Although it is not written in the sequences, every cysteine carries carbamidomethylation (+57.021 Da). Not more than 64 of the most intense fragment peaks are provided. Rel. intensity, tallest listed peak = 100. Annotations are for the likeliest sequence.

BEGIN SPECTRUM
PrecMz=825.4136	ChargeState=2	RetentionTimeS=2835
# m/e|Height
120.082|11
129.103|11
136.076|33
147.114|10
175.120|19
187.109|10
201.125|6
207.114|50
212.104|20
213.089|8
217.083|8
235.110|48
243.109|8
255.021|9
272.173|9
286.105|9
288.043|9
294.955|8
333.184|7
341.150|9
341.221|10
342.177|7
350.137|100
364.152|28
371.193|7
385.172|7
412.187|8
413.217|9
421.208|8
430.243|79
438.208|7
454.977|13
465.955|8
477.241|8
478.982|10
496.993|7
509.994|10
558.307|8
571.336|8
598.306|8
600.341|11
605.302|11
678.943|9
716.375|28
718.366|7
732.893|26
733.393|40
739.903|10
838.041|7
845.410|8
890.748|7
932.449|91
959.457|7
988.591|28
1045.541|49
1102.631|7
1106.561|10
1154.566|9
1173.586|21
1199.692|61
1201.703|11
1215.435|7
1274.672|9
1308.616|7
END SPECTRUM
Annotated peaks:
y1 +R: 175.12
y3 +GT: 333.18
y4 +P: 430.24
y5 +Q: 558.31
y7 +SA: 716.38
y8 +E: 845.41
y9 +S: 932.45
y10 +I: 1045.54
y11 +Q: 1173.59
b2 +SF: 235.11
b3 +E: 364.15
b4 +L: 477.24
b5 +Q: 605.30
b6 +I: 718.37
y4-17: 413.22
a2: 207.11
internal IS: 201.13
internal SE: 217.08
internal ELQ: 371.19
imm. F: 120.08
Proposed sequence: SFELQISESAQPGTR
Chance of being right: 99%
Modified residues: none
Elemental formula: C70H112N20O26
Calculated mass: 1648.8057 Da
Mass error: +4.2 ppm
Intensity explained: 44%
Bond coverage: 11 of 14

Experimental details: Sample: Homo sapiens. Tandem mass spectra were obtained by HCD.